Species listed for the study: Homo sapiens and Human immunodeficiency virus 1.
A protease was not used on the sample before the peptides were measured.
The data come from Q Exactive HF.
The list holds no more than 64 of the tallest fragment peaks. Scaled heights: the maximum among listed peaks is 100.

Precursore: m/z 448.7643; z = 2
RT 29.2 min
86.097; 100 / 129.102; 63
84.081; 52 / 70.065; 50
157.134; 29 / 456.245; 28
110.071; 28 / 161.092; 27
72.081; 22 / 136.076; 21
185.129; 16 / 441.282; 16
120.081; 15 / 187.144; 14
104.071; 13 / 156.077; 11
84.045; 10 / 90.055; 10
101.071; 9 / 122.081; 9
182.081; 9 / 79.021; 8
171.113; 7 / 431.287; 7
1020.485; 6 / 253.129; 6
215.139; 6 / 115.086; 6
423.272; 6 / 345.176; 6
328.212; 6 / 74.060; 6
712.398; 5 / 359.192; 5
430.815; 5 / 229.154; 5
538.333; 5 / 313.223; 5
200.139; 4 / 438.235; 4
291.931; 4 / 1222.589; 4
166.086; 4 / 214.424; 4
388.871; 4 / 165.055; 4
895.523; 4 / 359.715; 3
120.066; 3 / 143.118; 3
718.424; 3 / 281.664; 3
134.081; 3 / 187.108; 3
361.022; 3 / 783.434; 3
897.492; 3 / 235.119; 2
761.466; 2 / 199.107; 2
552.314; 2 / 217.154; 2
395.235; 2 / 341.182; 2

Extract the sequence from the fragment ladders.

Taking the precursor at m/z 448.7643 with its charge of 2+, we get a neutral mass of 895.514 Da.

The y-ion series, read from the C-terminus, with a start of 19.018 (water plus a proton):
y1 90.055: +71.037 = A
y2 161.092: +71.037 = A
y4 359.192: +198.100 = a gap that may be P + T (this step gives no order)
y5 456.245: +97.053 = P
y7 712.398: +256.153 = a gap that may be K + Q (this step gives no order)
y8 783.434: +71.036 = A
Remainder from the last y ion to MH+: 113.09 = L/I

b ions: N-terminus first, starting mass one proton (1.007):
b2 185.129: +184.122 = a gap that may be A + L/I (this step gives no order)
b3 313.223: +128.094 = K
b4 441.282: +128.059 = Q
b5 538.333: +97.051 = P

Together the steps give LAKQP[gap 198.100]AA, with each open stretch written as its mass. L stands for leucine or isoleucine, which have the same mass.

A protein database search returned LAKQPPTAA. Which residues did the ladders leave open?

198.100: PT, 198.100 by calculation
Calculated mass 895.513 Da; observed 895.514 Da.

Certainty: 99%
Fragment annotation: 90.055 = y1 +A, 161.092 = y2 +A, 359.192 = y4 +PT, 456.245 = y5 +P, 712.398 = y7 +KQ, 783.434 = y8 +A, 185.129 = b2 +LA, 313.223 = b3 +K, 441.282 = b4 +Q, 538.333 = b5 +P, 341.182 = y4-H2O, 438.235 = y5-H2O, 423.272 = b4-H2O, 718.424 = b7-H2O, 359.715 = b7-H2O²⁺, 395.235 = b8-H2O²⁺, 157.134 = a2, 171.113 = internal PT-CO, 199.107 = internal PT, 200.139 = internal AK, 70.065 = Imm-P, 74.060 = Imm-T, 84.045 = Imm-Q-NH3, 84.081 = Imm-K-NH3, 86.097 = Imm-L/I, 101.071 = Imm-Q